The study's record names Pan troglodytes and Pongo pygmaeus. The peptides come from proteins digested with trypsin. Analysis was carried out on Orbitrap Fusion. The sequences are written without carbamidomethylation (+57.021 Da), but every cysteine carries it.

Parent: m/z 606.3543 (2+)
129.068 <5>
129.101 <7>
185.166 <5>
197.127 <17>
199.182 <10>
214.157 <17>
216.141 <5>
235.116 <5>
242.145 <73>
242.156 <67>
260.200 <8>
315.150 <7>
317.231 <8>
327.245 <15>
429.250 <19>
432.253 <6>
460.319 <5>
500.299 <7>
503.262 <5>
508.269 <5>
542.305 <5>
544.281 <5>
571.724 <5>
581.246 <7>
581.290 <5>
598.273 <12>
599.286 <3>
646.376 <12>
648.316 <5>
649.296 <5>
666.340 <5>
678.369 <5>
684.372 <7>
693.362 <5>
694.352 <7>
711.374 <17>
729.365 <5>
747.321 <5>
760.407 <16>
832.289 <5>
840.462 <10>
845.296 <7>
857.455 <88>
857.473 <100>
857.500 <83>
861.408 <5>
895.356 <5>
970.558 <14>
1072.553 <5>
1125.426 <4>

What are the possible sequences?
GALIPNGESLLK (prob. 0.99)

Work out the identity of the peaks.
129.068: b2, 129.101: y1-H2O, 214.157: a3, 242.145: b3, 260.200: y2, 460.319: y4, 646.376: y6, 760.407: y7, 840.462: y8-NH3, 857.473: y8, 970.558: y9

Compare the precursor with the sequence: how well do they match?
Referenced to the computed m/z of 606.3533, the error is +1.6 ppm.